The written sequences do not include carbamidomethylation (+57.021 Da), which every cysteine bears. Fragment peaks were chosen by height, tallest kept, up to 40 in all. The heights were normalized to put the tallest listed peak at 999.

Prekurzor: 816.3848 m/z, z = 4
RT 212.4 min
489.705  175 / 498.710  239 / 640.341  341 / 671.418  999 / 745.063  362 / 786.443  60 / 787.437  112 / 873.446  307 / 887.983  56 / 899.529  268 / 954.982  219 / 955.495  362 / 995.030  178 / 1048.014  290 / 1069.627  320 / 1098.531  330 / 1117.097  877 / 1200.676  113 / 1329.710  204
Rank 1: QGSGNFGYNAATGEYGDMIEMGILDPAKVTR, 0.90
Monoisotopic mass: 3261.5071 Da | Precursor mass error: +0.9 ppm | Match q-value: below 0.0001 | From protein: Chaperonin GroEL (groEL, Q88N55) | Position in protein: 471-501 | Species: Pseudomonas putida | Observed mass: 3261.510 Da
Assignments: y6 671.42; y7 786.44; y8 899.53; y10 1069.63; y11 1200.68; y12 1329.71; y14(2+) 787.44; y16(2+) 873.45; y17(2+) 954.98; y19(2+) 1048.01; y20(2+) 1098.53

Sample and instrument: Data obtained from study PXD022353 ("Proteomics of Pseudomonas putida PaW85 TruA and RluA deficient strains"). Taxonomy: Pseudomonas putida KT2440. Conditions of this sample: strain: PaW85 (KT2440 isogenic); material: whole cells; genotype: wild type; medium: M9 glucose + casamino acids; time: mid-log phase. For digestion, trypsin was used. Measurements were performed with LTQ Orbitrap XL as the instrument.